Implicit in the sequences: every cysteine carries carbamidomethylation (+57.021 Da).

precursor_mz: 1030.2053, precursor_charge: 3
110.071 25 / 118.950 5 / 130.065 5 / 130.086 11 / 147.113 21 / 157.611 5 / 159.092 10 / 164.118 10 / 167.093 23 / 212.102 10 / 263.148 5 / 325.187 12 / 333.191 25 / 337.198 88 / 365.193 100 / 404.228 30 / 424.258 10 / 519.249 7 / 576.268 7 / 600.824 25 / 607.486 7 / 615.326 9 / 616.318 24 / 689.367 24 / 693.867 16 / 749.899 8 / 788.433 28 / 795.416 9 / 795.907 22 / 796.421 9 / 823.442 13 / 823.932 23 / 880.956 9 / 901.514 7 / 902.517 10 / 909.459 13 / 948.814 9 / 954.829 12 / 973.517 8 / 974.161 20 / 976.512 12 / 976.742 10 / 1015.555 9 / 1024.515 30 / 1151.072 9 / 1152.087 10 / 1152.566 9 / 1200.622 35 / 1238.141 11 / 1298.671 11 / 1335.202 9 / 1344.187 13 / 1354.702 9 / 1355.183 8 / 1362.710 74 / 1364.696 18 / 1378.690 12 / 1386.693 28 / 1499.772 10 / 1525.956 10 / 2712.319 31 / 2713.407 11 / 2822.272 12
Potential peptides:
- VAGHPNIVINNAAGNFISPTERLSPN[+0.9840]AWK (strong, 95%)
Chemical formula: C138H214N40O41
Error: +1.6 ppm
Bonds covered: 16 of 28
Precursor neutral mass: 3087.594 Da
Order not shown by the fragments: V1-H4, P5-I7, N11-A12, S18-S24
Labelled peaks:
110.071 25 <immonium H> / 118.950 5 <?> / 130.065 5 <?> / 130.086 11 <y1-NH3+> / 147.113 21 <y1+> / 157.611 5 <?> / 159.092 10 <immonium W> / 164.118 10 <?> / 167.093 23 <?> / 212.102 10 <internal PN> / 263.148 5 <?> / 325.187 12 <internal PNI> / 333.191 25 <y2+> / 337.198 88 <a4+> / 365.193 100 <b4+> / 404.228 30 <y3+> / 424.258 10 <?> / 519.249 7 <y4+> / 576.268 7 <?> / 600.824 25 <b12++> / 607.486 7 <?> / 615.326 9 <?> / 616.318 24 <y5+> / 689.367 24 <b7+> / 693.867 16 <y12++> / 749.899 8 <?> / 788.433 28 <b8+> / 795.416 9 <b16++> / 795.907 22 <?> / 796.421 9 <?> / 823.442 13 <?> / 823.932 23 <y14++> / 880.956 9 <y15++> / 901.514 7 <b9+> / 902.517 10 <?> / 909.459 13 <y16++> / 948.814 9 <?> / 954.829 12 <?> / 973.517 8 <?> / 974.161 20 <?> / 976.512 12 <?> / 976.742 10 <?> / 1015.555 9 <b10+> / 1024.515 30 <p-NH3+++> / 1151.072 9 <y21++> / 1152.087 10 <?> / 1152.566 9 <?> / 1200.622 35 <y22++> / 1238.141 11 <?> / 1298.671 11 <?> / 1335.202 9 <?> / 1344.187 13 <?> / 1354.702 9 <?> / 1355.183 8 <?> / 1362.710 74 <y25++> / 1364.696 18 <?> / 1378.690 12 <b27++> / 1386.693 28 <y12+> / 1499.772 10 <y13+> / 1525.956 10 <?> / 2712.319 31 <?> / 2713.407 11 <?> / 2822.272 12 <?>

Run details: Sampled organism(s): Homo sapiens. Sample conditions: method: Q Exactive, LC-MS/MS. Peptides were produced with trypsin as the protease. Ion dissociation was performed by HCD.